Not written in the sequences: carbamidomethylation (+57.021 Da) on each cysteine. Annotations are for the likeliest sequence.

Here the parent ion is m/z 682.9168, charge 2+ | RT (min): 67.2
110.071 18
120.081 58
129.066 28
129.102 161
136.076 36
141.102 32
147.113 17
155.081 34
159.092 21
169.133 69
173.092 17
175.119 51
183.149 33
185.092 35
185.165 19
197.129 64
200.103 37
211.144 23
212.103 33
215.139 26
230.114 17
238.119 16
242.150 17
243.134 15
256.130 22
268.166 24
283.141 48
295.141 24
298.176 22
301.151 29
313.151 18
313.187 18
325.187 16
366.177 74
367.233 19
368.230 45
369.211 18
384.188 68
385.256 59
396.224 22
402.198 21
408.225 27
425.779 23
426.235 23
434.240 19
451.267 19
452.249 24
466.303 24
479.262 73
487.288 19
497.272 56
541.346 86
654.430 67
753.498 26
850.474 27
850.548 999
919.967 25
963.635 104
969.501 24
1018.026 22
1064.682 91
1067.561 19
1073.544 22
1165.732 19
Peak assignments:
175.12  y1 +R
385.26  y3 +PI
541.35  y5 +GV
654.43  y6 +I
753.50  y7 +V
850.55  y8 +P
425.78  y8^2
963.64  y9 +L
1064.68  y10 +T
1165.73  y11 +T
129.07  b2 +AG
200.10  b3 +A
301.15  b4 +T
402.20  b5 +T
368.23  y3-NH3
283.14  b4-H2O
384.19  b5-H2O
497.27  b6-H2O
155.08  internal AT-H2O
169.13  internal PV-CO
173.09  internal AT
183.15  internal LP-CO
197.13  internal PV
211.14  internal LP
212.10  internal GAT-H2O
215.14  internal TL
230.11  internal GAT
367.23  internal PVIG
466.30  internal PVIGV
Match: AGATTLPVIGVPIR, 99%
Monoisotopic mass: 1363.8187 Da; Precursor error: +0.2 ppm; Intensity explained: 68%; Observed mass: 1363.819 Da; Cleavage: one end was not made by the enzyme; Order taken from the database: A1-G2, G10-V11, P12-I13

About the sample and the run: Proteins were cut into peptides with trypsin. Instrument = Orbitrap Exploris 480; fragmentation = HCD.